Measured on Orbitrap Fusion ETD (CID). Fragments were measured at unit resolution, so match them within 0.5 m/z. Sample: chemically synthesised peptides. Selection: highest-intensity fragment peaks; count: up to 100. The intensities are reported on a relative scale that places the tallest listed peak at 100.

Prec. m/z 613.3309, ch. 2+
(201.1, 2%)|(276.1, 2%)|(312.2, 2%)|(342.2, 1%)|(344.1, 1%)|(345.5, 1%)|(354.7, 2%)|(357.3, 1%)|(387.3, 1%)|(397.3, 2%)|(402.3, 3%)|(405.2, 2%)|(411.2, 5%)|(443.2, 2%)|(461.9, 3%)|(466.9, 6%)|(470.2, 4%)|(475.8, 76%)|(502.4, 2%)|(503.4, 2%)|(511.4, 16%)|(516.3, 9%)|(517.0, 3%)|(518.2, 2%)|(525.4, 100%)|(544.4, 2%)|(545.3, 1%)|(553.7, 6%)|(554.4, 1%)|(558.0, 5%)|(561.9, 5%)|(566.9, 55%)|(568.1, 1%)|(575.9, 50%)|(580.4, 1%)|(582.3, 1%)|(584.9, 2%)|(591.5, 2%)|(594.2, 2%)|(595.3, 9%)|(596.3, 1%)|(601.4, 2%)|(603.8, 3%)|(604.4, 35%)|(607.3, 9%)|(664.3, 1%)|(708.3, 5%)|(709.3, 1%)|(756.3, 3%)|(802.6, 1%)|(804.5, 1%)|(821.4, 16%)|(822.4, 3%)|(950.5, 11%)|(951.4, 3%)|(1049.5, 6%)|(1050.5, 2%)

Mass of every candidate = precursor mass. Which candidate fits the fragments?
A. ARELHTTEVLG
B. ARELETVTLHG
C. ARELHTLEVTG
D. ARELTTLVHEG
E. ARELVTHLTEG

C. Ion matches (b and y): 9 for A, 4 for B, 16 for C, 8 for D and 5 for E.

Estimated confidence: secure, 99%
Assignments: y4 at 405.2; b7++ at 411.2; b4 at 470.2; b8++ at 475.8; b9-H2O++ at 516.3; b9++ at 525.4; b10-H2O++ at 566.9; b10++ at 575.9; y6-H2O at 601.4; parent-H2O++ at 604.4; b5 at 607.3; b6 at 708.3; b6 13C at 709.3; y7 at 756.3; b7 at 821.4; b7 13C at 822.4; b8 at 950.5; b8 13C at 951.4; b9 at 1049.5; b9 13C at 1050.5